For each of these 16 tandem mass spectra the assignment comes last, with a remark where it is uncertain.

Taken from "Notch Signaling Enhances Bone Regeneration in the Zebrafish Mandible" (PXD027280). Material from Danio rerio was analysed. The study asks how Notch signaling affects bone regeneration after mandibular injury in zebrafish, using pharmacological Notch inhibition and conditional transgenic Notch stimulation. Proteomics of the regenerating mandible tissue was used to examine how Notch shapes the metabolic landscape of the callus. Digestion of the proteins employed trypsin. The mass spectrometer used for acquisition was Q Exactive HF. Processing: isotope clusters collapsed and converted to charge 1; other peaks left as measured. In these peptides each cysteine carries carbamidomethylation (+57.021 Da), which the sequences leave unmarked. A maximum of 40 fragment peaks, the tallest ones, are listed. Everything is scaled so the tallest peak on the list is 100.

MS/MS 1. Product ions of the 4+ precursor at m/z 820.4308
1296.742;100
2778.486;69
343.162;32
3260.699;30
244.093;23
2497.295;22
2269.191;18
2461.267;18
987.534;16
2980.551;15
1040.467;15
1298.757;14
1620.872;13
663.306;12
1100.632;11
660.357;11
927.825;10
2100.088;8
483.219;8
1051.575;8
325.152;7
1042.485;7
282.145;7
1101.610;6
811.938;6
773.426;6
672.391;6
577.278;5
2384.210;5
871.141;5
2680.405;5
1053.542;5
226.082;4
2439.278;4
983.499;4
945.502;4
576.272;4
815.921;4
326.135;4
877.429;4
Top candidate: QAVSDPAILDGLDLTEEERNVLIDNINRR
P(correct): 60%
Fragment assignments:
282.145 → b3-NH3
343.162 → internal-IDN
483.219 → b5-H2O
672.391 → y5
811.938 → y13-H2O++
815.921 → precursor-H2O++++
2269.191 → y19
2384.210 → y20
2497.295 → y21
2778.486 → y24
2980.551 → y26

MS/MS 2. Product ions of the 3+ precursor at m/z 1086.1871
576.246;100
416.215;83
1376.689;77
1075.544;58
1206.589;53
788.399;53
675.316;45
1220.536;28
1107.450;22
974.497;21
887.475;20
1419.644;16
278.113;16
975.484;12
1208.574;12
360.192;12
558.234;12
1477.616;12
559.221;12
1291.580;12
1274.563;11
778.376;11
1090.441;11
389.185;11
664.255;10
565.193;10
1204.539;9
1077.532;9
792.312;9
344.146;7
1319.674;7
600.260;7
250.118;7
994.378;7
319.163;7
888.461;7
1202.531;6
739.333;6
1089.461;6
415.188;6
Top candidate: NYDGDVQSDILAQGFGSLGLMTSVLVCPDGK
P(correct): 99%
Elemental formula: C140H222N36O49S2; Monoisotopic mass: 3255.5428 Da
Fragment assignments:
250.118 → a2
278.113 → b2
319.163 → y3
416.215 → y4
558.234 → y5-H2O
559.221 → y5-NH3
565.193 → b5
576.246 → y5
664.255 → b6
675.316 → y6
788.399 → y7
792.312 → b7
887.475 → y8
974.497 → y9
994.378 → b9
1075.544 → y10
1089.461 → b10-H2O
1090.441 → b10-NH3
1107.450 → b10
1202.531 → b11-H2O
1206.589 → y11
1220.536 → b11
1274.563 → b12-NH3
1291.580 → b12
1319.674 → y12
1376.689 → y13
1419.644 → b13

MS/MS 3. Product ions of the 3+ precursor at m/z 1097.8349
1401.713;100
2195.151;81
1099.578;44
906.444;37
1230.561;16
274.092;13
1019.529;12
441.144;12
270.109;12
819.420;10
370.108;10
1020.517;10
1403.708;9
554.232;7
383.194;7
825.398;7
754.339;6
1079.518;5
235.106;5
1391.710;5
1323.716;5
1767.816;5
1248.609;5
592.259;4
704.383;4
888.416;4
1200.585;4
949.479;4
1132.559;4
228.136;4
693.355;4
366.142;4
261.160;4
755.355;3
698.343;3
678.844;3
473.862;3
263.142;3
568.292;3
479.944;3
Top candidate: ALYDYQAEDDTELSFEPGDIISDVETIDK
P(correct): 60%
Fragment assignments:
270.109 → internal-PGD
383.194 → internal-PGDI
704.383 → y6
754.339 → b6
906.444 → y8
1019.529 → y9
1401.713 → y13

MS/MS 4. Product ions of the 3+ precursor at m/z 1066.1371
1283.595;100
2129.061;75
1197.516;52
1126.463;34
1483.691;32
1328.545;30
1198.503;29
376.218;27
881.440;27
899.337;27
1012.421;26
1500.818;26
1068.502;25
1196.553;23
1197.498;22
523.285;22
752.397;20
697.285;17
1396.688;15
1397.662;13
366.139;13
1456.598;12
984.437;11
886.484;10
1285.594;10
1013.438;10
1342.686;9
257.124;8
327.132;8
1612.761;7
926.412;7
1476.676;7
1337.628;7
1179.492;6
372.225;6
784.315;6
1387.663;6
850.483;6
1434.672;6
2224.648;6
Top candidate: DTHDDLSDLNAMQQESLSEWETQFTQK
P(correct): 99%
Elemental formula: C134H202N36O53S; Monoisotopic mass: 3195.3939 Da
Fragment assignments:
257.124 → internal-QQ
376.218 → y3
523.285 → y4
697.285 → b6
752.397 → y6
784.315 → b7
881.440 → y7
899.337 → b8
926.412 → y15-NH3++
1012.421 → b9
1126.463 → b10
1179.492 → b11-H2O
1196.553 → y9
1197.498 → b11
1198.503 → b11 M+1
1283.595 → y10
1328.545 → b12
1396.688 → y11
1456.598 → b13
1483.691 → y12
1612.761 → y13

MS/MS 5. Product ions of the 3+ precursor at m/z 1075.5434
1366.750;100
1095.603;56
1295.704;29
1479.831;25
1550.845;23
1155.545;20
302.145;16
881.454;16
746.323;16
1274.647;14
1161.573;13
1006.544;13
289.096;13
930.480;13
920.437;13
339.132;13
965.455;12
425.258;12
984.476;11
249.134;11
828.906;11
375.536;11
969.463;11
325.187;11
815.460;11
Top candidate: TDICQGALGDCWLLAAIASLTLNDNLLHR
P(correct): 90%
Elemental formula: C139H226N40O44S2; Monoisotopic mass: 3223.6118 Da
Fragment assignments:
289.096 → internal-CQ
425.258 → y3
746.323 → b7
881.454 → y7
1095.603 → y9
1295.704 → y11
1366.750 → y12
1479.831 → y13
1550.845 → y14

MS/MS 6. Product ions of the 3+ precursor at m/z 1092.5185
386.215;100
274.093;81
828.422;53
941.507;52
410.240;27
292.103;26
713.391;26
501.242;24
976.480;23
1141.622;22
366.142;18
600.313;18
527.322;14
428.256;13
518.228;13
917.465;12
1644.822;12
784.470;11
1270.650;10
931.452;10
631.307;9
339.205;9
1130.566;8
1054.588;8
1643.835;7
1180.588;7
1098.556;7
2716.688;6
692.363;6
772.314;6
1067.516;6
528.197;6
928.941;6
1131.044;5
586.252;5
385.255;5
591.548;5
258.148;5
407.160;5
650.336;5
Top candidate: SLGYDLPMVEEGEPDPEFESILDIVDPNR
P(correct): 90%
Elemental formula: C144H219N33O52S; Monoisotopic mass: 3274.5228 Da
Fragment assignments:
258.148 → b3
386.215 → y3
501.242 → y4
518.228 → b5-H2O
586.252 → internal-PMVEE
600.313 → y5
631.307 → b6-H2O
713.391 → y6
828.422 → y7
941.507 → y8
976.480 → b9
1054.588 → y9
1141.622 → y10
1270.650 → y11
1643.835 → y14

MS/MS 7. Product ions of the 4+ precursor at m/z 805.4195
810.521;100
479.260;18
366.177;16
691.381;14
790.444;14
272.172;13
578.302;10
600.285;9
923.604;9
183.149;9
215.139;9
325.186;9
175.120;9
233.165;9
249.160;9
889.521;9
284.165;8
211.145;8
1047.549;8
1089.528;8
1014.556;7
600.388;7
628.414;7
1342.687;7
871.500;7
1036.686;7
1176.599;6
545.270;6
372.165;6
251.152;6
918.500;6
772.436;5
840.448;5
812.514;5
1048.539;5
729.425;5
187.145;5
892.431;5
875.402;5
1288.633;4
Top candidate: DIHLPITVPINPDGTFSINEDFLSWIHK
P(correct): 60%
Fragment assignments:
366.177 → b3
479.260 → b4
772.436 → b7-H2O
790.444 → b7
871.500 → b8-H2O
889.521 → b8
1288.633 → y10

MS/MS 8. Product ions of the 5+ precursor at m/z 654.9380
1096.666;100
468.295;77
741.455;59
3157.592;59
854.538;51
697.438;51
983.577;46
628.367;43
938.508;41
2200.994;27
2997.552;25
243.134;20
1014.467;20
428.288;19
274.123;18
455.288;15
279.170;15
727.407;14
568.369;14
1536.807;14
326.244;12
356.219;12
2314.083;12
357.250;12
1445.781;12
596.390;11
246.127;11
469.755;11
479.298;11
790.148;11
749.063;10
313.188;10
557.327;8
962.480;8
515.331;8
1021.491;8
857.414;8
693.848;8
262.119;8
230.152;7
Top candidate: ICILHENFTTVRPEDPFEDFITKPPVR
P(correct): 90%
Elemental formula: C149H228N38O43S; Monoisotopic mass: 3269.6543 Da
Fragment assignments:
246.127 → a2
274.123 → b2
468.295 → y4
479.298 → y8++
596.390 → y5
697.438 → y6
1445.781 → y12
2314.083 → b19
2997.552 → y25
3157.592 → y26

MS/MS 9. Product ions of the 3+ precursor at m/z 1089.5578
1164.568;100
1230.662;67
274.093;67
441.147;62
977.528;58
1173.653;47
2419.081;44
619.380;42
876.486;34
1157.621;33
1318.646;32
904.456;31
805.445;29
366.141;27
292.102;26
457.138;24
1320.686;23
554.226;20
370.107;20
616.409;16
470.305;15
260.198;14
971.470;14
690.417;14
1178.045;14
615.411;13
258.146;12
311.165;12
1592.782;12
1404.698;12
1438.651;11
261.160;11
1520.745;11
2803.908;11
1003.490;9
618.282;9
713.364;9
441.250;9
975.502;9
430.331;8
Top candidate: LGSAVGQGGFGLLYLANEDSSGPVTADAPYVIK
P(correct): 90%
Elemental formula: C147H228N36O48; Monoisotopic mass: 3265.6507 Da
Fragment assignments:
258.146 → b3
260.198 → y2
619.380 → y5
690.417 → y6
805.445 → y7
876.486 → y8
977.528 → y9
1157.621 → b13
1173.653 → y11
1230.662 → y12
1318.646 → y26-H2O++
1320.686 → b14

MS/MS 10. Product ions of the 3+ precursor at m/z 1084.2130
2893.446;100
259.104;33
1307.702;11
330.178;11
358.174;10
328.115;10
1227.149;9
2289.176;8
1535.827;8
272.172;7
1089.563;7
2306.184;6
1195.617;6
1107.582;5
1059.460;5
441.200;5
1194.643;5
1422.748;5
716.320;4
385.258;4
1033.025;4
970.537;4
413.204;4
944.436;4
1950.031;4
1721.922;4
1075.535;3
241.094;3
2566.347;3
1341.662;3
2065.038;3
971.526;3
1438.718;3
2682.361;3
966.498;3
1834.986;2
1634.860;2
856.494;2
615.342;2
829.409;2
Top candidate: NSGVPDDIFQLDDLSVLDLSHNQLTEIPR
P(correct): 99%
Elemental formula: C141H224N38O50; Monoisotopic mass: 3249.6154 Da
Fragment assignments:
241.094 → b3-H2O
259.104 → b3
272.172 → y2
328.115 → internal-PDD
330.178 → a4
358.174 → b4
385.258 → y3
441.200 → internal-PDDI
615.342 → y5
856.494 → y7
966.498 → y17-H2O++
970.537 → y8
1033.025 → y18++
1089.563 → y19++
1107.582 → y9
1194.643 → y10
1227.149 → y21++
1307.702 → y11
1422.748 → y12
1438.718 → y25-NH3++
1535.827 → y13
1634.860 → y14
1721.922 → y15
1834.986 → y16
1950.031 → y17
2065.038 → y18
2289.176 → y20-NH3
2306.184 → y20
2566.347 → y22
2893.446 → y25

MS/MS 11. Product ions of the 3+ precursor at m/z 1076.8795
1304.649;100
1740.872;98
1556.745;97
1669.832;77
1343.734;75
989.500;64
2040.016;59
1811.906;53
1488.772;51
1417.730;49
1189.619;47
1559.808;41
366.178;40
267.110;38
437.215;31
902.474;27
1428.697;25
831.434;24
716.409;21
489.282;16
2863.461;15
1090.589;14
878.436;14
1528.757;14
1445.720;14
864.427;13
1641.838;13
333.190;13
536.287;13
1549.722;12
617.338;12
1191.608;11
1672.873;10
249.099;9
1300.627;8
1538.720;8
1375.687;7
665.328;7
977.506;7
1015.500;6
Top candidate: [+42.0106]-SHVAVENVHGLDQQLAALDLSSADVQGVTGR
P(correct): 99%
Elemental formula: C136H222N42O49; Monoisotopic mass: 3227.6171 Da
Fragment assignments:
249.099 → b2-H2O
267.110 → b2
333.190 → y3
366.178 → b3
437.215 → b4
489.282 → y5
536.287 → b5
617.338 → y6
665.328 → b6
716.409 → y7
831.434 → y8
878.436 → b8
902.474 → y9
989.500 → y10
1015.500 → b9
1189.619 → y12
1300.627 → b12
1304.649 → y13
1417.730 → y14
1428.697 → b13
1488.772 → y15
1528.757 → a14
1556.745 → b14
1559.808 → y16
1641.838 → a15
1669.832 → b15
1740.872 → b16
1811.906 → b17
2040.016 → b19
2863.461 → y28

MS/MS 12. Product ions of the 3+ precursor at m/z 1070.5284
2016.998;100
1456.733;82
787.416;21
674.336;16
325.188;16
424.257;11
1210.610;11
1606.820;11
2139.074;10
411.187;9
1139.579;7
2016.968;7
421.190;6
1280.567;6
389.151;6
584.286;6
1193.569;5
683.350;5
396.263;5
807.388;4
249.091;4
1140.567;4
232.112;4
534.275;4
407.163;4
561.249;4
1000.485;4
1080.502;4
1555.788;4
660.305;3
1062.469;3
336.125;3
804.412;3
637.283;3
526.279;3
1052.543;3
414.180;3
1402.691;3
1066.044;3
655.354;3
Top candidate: TM[+15.9949]SAPGVCFIIPPTDPEAVASADNLINQHK
P(correct): 90%
Elemental formula: C139H221N37O46S2; Monoisotopic mass: 3208.5533 Da
Fragment assignments:
249.091 → b2
325.188 → internal-APGV
336.125 → b3
389.151 → b4-H2O
407.163 → b4
411.187 → internal-PPTD
414.180 → internal-PGVC
421.190 → internal-CFI
526.279 → y4
534.275 → internal-CFII
561.249 → internal-PGVCF
637.283 → internal-PPTDPE
655.354 → y12++
660.305 → b7
674.336 → internal-PGVCFI
1000.485 → y19-NH3++
1052.543 → y9
1062.469 → b10-H2O
1080.502 → b10
1139.579 → y10
1193.569 → b11
1210.610 → y11
1606.820 → y15
2016.998 → y19

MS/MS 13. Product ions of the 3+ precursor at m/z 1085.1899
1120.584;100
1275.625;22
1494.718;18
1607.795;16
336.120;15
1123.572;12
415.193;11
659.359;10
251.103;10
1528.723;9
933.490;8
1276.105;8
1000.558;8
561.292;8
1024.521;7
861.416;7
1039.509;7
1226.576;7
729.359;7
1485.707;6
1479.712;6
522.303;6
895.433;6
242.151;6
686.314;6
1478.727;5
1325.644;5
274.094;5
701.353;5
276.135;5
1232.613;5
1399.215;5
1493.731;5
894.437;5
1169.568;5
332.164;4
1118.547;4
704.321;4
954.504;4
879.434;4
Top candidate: TPSGDFVTLEEGKGDLEEYGEDLLHTVFR
P(correct): 90%
Elemental formula: C144H217N35O51; Monoisotopic mass: 3252.5463 Da
Fragment assignments:
522.303 → y4
659.359 → y5
686.314 → b7-H2O
704.321 → b7
1000.558 → y8
1039.509 → y18++
1275.625 → y22++
1478.727 → y12
1607.795 → y13

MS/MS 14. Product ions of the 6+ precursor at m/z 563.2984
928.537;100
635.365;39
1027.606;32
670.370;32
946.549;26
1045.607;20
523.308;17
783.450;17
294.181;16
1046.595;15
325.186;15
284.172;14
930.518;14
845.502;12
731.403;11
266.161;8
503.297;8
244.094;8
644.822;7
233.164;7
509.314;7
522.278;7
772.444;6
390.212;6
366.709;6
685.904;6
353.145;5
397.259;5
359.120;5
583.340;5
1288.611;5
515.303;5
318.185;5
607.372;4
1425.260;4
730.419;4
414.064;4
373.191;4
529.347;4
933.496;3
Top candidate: RDIHLPITVPINPDGTFSINEDFLSWIHK
P(correct): 90%
Elemental formula: C156H236N40O44; Monoisotopic mass: 3373.7459 Da
Fragment assignments:
244.094 → internal-NE
266.161 → y2-H2O
284.172 → y2
318.185 → b5++
325.186 → internal-PIN
359.120 → internal-NED
366.709 → b6++
397.259 → y3
522.278 → b4
523.308 → b9++
583.340 → y4
607.372 → a5
635.365 → b5
644.822 → y10++
670.370 → y5
783.450 → y6
845.502 → b7
928.537 → b8-H2O
930.518 → y7
946.549 → b8
1027.606 → b9-H2O
1045.607 → b9
1288.611 → y10

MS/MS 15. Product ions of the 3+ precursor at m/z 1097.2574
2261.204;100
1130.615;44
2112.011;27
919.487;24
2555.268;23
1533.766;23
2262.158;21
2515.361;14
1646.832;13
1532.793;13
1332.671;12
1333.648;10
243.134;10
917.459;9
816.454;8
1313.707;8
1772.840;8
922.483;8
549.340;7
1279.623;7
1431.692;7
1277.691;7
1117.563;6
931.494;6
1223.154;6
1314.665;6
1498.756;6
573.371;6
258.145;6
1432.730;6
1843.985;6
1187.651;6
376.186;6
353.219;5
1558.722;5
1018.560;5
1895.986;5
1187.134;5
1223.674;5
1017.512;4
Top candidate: LEFSGLQAALPPAVHLLTVSQWDQDSVLVR
P(correct): 90%
Elemental formula: C150H237N39O44; Monoisotopic mass: 3288.7507 Da
Fragment assignments:
243.134 → b2
258.145 → internal-SGL
353.219 → internal-AALP
573.371 → y5
816.454 → y7
917.459 → b9
931.494 → y8
1117.563 → y9
1130.615 → y20++
1187.134 → y21++
1277.691 → b13-H2O
1313.707 → y24-NH3++
1314.665 → y11-H2O
1332.671 → y11
1532.793 → y13
1895.986 → y16
2515.361 → y23

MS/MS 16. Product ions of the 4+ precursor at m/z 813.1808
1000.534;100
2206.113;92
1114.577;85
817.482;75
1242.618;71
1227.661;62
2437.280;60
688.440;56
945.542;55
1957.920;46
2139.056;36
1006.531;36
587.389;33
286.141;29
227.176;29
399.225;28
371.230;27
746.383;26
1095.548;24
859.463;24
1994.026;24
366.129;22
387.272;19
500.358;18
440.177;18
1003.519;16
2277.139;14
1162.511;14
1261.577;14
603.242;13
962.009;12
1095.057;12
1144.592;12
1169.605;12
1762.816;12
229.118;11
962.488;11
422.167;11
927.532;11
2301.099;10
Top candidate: LILTTTQTTAPDAPTNHEVSNVQETSIVIR
P(correct): 90%
Elemental formula: C139H233N39O50; Monoisotopic mass: 3248.6888 Da
Fragment assignments:
227.176 → b2
229.118 → internal-EV
387.272 → y3
500.358 → y4
587.389 → y5
688.440 → y6
817.482 → y7
927.532 → y8-H2O
945.542 → y8
962.009 → y17++
1994.026 → y18
2206.113 → b21
2277.139 → y21